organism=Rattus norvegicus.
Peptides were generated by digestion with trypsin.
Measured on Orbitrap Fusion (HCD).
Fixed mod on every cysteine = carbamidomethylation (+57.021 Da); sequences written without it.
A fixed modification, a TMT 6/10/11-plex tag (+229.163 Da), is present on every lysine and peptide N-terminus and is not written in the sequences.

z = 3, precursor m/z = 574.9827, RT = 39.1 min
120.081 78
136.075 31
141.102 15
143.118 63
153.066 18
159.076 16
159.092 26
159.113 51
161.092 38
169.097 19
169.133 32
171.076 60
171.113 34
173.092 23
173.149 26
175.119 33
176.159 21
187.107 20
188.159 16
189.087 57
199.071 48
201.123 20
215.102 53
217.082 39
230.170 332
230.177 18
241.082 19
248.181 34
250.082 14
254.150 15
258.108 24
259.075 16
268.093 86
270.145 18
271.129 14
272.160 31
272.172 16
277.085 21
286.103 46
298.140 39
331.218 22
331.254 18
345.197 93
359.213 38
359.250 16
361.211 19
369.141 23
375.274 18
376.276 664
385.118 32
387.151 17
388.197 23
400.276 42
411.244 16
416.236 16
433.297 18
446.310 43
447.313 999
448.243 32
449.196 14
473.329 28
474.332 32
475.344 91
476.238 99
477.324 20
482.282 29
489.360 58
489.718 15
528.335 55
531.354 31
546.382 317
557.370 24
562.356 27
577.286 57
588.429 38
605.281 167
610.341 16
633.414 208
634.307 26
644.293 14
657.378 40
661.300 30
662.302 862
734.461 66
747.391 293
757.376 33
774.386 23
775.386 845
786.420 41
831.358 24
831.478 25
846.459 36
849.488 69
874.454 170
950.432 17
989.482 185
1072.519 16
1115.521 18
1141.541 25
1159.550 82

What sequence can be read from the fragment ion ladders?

With m/z 574.9827 and charge 3+, the precursor has a neutral mass of 1721.926 Da.

From the C-terminus, the y series, with water plus one proton (19.018) as its origin:
y1 376.276: +357.258 = K(+229.16)
y2 447.313: +71.037 = A
y3 546.382: +99.069 = V
y4 633.414: +87.032 = S
y5 734.461: +101.047 = T
y6 849.488: +115.027 = D
The gap from the last y ion to the whole peptide (MH+) is 873.45, which corresponds to a gap of unknown composition

The b ladder begins at 1.007 (a proton) and is read from the N-terminus:
b1 345.197: +344.190 = D with the terminal +229.16
b2 476.238: +131.041 = M
b3 605.281: +129.043 = E
b4 662.302: +57.021 = G
b5 775.386: +113.084 = L/I
b6 874.454: +99.068 = V
b7 989.482: +115.028 = D

Match = DMEGLVDTSVAK, mass (calc.) = 1721.928 Da. The steps do not tell L from I, so the letters chosen there are not shown by the ladders.

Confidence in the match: 99%
Interpreted peaks: y2 (447.313) | b4 (662.302) | b5 (775.386) | y1 (376.276) | whole tag (230.170) | y3 (546.382) | a5 (747.391) | y4 (633.414) | b7 (989.482) | b6 (874.454) | b3 (605.281) | b2 (476.238) | b1 (345.197) | b9-H2O (1159.550) | y6 (849.488) | y5 (734.461) | GL-CO internal (143.118) | TS-H2O internal (171.076) | TS internal (189.087) | a3 (577.286) | VD internal (215.102) | SV-CO internal (159.113) | DT-H2O internal (199.071) | DT internal (217.082) | TS-CO internal (161.092) | a6 (846.459) | GL internal (171.113) | b5-H2O (757.376) | a2 (448.243) | a4 (634.307) | y6-H2O (831.478) | SV internal (187.107) | SV-H2O internal (169.097) | y1-NH3 (359.250) | b8-H2O (1072.519) | b4-H2O (644.293)